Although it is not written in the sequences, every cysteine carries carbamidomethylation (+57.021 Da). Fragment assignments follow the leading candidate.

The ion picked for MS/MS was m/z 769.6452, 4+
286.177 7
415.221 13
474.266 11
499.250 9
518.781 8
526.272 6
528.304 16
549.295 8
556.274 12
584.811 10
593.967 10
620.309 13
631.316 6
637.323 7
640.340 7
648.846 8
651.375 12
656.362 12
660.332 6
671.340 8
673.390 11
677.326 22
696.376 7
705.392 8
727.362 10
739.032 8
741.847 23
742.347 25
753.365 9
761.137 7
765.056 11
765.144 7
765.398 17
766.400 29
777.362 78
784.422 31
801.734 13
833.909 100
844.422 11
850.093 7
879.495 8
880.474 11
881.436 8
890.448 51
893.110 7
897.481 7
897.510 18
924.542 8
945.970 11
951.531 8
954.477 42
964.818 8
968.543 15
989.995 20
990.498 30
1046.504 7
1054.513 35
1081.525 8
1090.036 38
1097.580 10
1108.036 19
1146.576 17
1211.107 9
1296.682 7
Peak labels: 474.266 is y4, 518.781 is y8++, 677.326 is y11++ +DSD, 741.847 is y12++ +E, 777.362 is y13++ +A, 833.909 is y14++ +I, 556.274 is y14+++, 890.448 is y15++ +L, 593.967 is y15+++, 954.477 is y16++ +Q, 989.995 is y17++ +A, 660.332 is y17+++, 1054.513 is y18++ +E, 1090.036 is y19++ +A, 1146.576 is y20++ +L, 850.093 is y22+++ +QQ, 893.110 is y23+++ +E, 286.177 is b3 +IAT, 528.304 is b5 +LE, 656.362 is b6 +Q, 784.422 is b7 +Q, 897.510 is b8 +L, 968.543 is b9 +A, 1097.580 is b10 +E, 1296.682 is b12 +AQ, 881.436 is y15-H2O++, 945.970 is y16-NH3++, 1081.525 is y19-NH3++, 879.495 is b8-H2O, 880.474 is b8-NH3, 765.144 is precursor-H2O++++, 415.221 is internal ATLE, 499.250 is internal LEQQ, 742.347 is y12++ isotope, 765.398 is precursor-H2O++++ isotope, 990.498 is y17++ isotope
Peptide: IATLEQQLAEAQLIAEDSDRKYDEVAR 99%
Mods: none | Elemental formula: C131H215N37O48 | Calculated monoisotopic mass: 3074.5520 Da | Mass error: -0.1 ppm | Bond coverage: 16 of 26 | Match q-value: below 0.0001 | Order not shown by the fragments: I1-T3, D17-D19, R20-D23, E24-R27

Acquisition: The analysed material came from Adineta vaga. Recorded for this sample: material: whole animal soluble protein extract. The protease here was trypsin. The spectra were recorded on timsTOF Pro.